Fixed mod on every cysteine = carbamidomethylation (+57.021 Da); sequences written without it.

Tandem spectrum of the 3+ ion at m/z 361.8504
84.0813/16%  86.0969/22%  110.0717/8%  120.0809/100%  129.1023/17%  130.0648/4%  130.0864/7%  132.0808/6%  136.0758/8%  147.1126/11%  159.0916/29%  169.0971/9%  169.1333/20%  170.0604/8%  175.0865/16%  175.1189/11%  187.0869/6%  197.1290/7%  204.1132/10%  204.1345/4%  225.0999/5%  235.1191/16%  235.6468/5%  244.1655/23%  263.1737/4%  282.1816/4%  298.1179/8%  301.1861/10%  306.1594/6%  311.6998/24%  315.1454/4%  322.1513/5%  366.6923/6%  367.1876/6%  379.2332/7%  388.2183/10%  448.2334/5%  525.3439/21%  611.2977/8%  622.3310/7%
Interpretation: FWQPHSPGK (confidence 99%)
Mods: none
Elemental formula: C52H70N14O12
Precursor mass error: -0.4 ppm
Matched intensity: 53%
Bond coverage: 5 of 8
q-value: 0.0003
Organism: Dreissena polymorpha
Neutral mass: 1082.529 Da
Assignments: 147.1126 = y1; 204.1345 = y2; 301.1861 = y3; 388.2183 = y4; 622.3310 = y6; 129.1023 = y1-H2O; 130.0864 = y1-NH3; 366.6923 = y7-H2O²⁺; 367.1876 = y7-NH3²⁺; 306.1594 = a2; 225.0999 = internal HS; 235.1191 = internal PH; 315.1454 = internal WQ; 322.1513 = internal PHS; 84.0813 = imm. K-NH3; 110.0717 = imm. H; 120.0809 = imm. F; 159.0916 = imm. W

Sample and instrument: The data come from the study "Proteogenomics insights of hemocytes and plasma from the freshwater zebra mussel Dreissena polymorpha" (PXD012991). The specimen is from Dreissena polymorpha. Proteins were digested with trypsin. Mass spectrometer: Q Exactive.